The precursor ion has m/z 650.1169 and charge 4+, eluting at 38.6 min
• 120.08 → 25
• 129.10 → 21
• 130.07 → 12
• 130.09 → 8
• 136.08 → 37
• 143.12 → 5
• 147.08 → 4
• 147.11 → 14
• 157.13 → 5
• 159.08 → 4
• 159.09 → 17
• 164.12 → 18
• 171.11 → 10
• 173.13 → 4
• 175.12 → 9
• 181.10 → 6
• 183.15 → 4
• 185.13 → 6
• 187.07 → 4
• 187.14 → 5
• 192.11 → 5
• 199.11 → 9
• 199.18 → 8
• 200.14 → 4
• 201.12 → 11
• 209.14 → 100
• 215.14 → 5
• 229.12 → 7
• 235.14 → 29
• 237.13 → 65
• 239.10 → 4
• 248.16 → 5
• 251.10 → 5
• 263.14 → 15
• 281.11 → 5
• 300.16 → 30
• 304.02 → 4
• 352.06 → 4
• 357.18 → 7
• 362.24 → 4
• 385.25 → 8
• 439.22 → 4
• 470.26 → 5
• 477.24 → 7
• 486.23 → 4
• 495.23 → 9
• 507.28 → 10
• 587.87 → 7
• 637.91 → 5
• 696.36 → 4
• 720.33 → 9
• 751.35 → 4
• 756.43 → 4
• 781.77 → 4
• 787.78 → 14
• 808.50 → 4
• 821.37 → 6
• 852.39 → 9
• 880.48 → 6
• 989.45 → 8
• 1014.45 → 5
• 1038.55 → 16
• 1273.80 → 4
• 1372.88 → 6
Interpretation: HVPTLQVLRPGLVVVHTEDGTTTK (90%)
Monoisotopic mass: 2596.4337 Da; Share of listed intensity explained: 38%; Cleavages seen: 7 of 23; Source protein: ATP synthase F(1) complex subunit delta, mitochondrial (Atp5f1d, Q9D3D9); Location: 73-96; Taxon: Mus musculus; Precursor neutral mass: 2596.438 Da
Fragment annotation:
• 120.08 → 25 [?]
• 129.10 → 21 [y1-H2O]
• 130.07 → 12 [?]
• 130.09 → 8 [y1-NH3]
• 136.08 → 37 [?]
• 143.12 → 5 [?]
• 147.08 → 4 [?]
• 147.11 → 14 [y1]
• 157.13 → 5 [?]
• 159.08 → 4 [?]
• 159.09 → 17 [?]
• 164.12 → 18 [?]
• 171.11 → 10 [?]
• 173.13 → 4 [?]
• 175.12 → 9 [?]
• 181.10 → 6 [?]
• 183.15 → 4 [?]
• 185.13 → 6 [?]
• 187.07 → 4 [?]
• 187.14 → 5 [?]
• 192.11 → 5 [?]
• 199.11 → 9 [?]
• 199.18 → 8 [?]
• 200.14 → 4 [?]
• 201.12 → 11 [?]
• 209.14 → 100 [a2]
• 215.14 → 5 [?]
• 229.12 → 7 [?]
• 235.14 → 29 [?]
• 237.13 → 65 [b2]
• 239.10 → 4 [?]
• 248.16 → 5 [y2]
• 251.10 → 5 [?]
• 263.14 → 15 [?]
• 281.11 → 5 [?]
• 300.16 → 30 [?]
• 304.02 → 4 [?]
• 352.06 → 4 [?]
• 357.18 → 7 [?]
• 362.24 → 4 [?]
• 385.25 → 8 [?]
• 439.22 → 4 [?]
• 470.26 → 5 [?]
• 477.24 → 7 [?]
• 486.23 → 4 [y9-H2O 2+]
• 495.23 → 9 [y9 2+]
• 507.28 → 10 [y5]
• 587.87 → 7 [?]
• 637.91 → 5 [?]
• 696.36 → 4 [?]
• 720.33 → 9 [?]
• 751.35 → 4 [y7]
• 756.43 → 4 [?]
• 781.77 → 4 [?]
• 787.78 → 14 [y22 3+]
• 808.50 → 4 [?]
• 821.37 → 6 [?]
• 852.39 → 9 [y8]
• 880.48 → 6 [?]
• 989.45 → 8 [y9]
• 1014.45 → 5 [?]
• 1038.55 → 16 [?]
• 1273.80 → 4 [?]
• 1372.88 → 6 [?]

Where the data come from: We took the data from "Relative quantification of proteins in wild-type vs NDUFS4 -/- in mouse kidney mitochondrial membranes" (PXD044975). The sample was obtained from Mus musculus. The peptides result from digestion with trypsin. Instrument = Q Exactive HF; fragmentation = HCD.